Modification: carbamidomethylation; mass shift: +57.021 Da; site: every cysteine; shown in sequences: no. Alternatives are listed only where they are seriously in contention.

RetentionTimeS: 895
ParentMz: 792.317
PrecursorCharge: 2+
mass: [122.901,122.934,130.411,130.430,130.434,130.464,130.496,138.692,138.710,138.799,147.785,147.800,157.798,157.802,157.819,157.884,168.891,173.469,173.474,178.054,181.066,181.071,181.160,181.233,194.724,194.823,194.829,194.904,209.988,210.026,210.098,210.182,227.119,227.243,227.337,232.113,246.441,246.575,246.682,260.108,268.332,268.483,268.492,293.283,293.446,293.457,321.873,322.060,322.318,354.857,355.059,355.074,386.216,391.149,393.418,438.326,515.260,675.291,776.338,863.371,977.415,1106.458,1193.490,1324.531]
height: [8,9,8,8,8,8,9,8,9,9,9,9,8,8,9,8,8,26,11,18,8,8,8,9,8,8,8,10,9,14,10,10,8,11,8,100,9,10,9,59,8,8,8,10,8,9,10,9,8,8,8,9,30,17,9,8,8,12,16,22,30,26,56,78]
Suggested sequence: CVMSENSTCEPNR, secure, 99%
Elemental formula: C59H98N20O25S3
Calculated monoisotopic mass: 1582.6174 Da
Matched intensity: 49%
Cleavages seen: 9 of 12
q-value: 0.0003
Neutral mass: 1582.619 Da
Peptide ends: one end was not made by the enzyme
Order not fixed by the main ion series: C1-V2, P11-R13
Fragment matches: 386.216 y3 | 515.260 y4 | 675.291 y5 | 776.338 y6 | 863.371 y7 | 977.415 y8 | 1106.458 y9 | 1193.490 y10 | 1324.531 y11 | 260.108 b2 | 391.149 b3 | 232.113 a2

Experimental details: This sample is of Candidatus Kuenenia stuttgartensis origin. Sample conditions: run type: fraction series; strain: CSTR1; material: cell extract; extract: size exclusion fraction F4 (0.5 mL); fraction: F4. Protease for the digest: trypsin. Measured on Orbitrap Fusion (HCD).